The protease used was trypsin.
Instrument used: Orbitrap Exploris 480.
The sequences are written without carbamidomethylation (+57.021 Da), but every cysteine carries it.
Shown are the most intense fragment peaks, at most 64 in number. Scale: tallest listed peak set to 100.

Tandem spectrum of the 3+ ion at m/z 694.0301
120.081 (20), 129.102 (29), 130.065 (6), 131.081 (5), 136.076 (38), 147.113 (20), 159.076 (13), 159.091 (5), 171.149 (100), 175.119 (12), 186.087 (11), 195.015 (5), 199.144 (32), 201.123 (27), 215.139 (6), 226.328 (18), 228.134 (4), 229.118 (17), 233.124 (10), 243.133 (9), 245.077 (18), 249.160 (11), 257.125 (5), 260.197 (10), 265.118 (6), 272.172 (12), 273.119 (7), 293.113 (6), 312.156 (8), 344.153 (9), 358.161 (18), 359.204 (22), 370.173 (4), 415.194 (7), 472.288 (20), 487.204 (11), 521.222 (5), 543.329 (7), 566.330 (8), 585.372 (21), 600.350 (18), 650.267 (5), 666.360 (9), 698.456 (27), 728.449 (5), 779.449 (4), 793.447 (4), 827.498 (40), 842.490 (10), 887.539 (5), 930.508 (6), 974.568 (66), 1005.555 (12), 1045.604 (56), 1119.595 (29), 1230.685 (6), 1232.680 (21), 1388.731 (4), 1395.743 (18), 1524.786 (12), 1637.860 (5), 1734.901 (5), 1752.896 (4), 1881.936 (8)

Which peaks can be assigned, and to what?
| m/z | ion |
|---|---|
| 129.102 | y1-H2O |
| 136.076 | immonium Y |
| 147.113 | y1 |
| 159.091 | immonium W |
| 171.149 | a2 |
| 199.144 | b2 |
| 260.197 | y2 |
| 358.161 | EDI internal |
| 487.204 | EDIE internal |
| 521.222 | DIEY internal |
| 543.329 | y4 |
| 600.350 | y5 |
| 728.449 | y6 |
| 842.490 | y7 |
| 1005.555 | y8 |
| 1119.595 | y9 |
| 1232.680 | y10 |
| 1395.743 | y11 |
| 1524.786 | y12 |
| 1637.860 | y13 |
| 1734.901 | y14-H2O |
| 1752.896 | y14 |
| 1881.936 | y15 |

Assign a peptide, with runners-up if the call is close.
VVEDIEYLNYNKGPWLK
How sure: 99%
Further peaks fit a co-eluting peptide: ASGQAFELILSPR, charge 2, m/z 694.88; its peaks: b2 159.076, y1 175.119, y2 272.172, y3 359.204, b5 415.194, y4 472.288, y5 585.372, y6 698.456, y7 827.498, y8 974.568, y9 1045.604, y11 1230.685